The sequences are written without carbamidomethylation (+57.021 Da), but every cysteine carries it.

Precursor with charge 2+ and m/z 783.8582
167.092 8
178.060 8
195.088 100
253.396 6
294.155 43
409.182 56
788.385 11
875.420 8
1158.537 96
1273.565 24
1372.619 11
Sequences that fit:
- GHVDPGESPEQTASR	fairly high, 90%
Modifications: none; Molecular formula: C63H99N21O26; Calculated mass: 1565.7070 Da; Precursor mass error: -3.3 ppm; Explained intensity: 96%; Cleavages seen: 5 of 14; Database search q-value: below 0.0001; Residues the ladder does not order: G1-H2, P5-E7, P9-R15
Interpreted peaks: a2+ at 167.092; b2+ at 195.088; b3+ at 294.155; b4+ at 409.182; y7+ at 788.385; y8+ at 875.420; y11+ at 1158.537; y12+ at 1273.565; y13+ at 1372.619

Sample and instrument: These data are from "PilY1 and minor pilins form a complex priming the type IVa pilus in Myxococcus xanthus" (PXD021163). Material from Myxococcus xanthus DK 1622 was analysed. Peptides were produced with trypsin as the protease. Measurements were performed with Q Exactive as the instrument.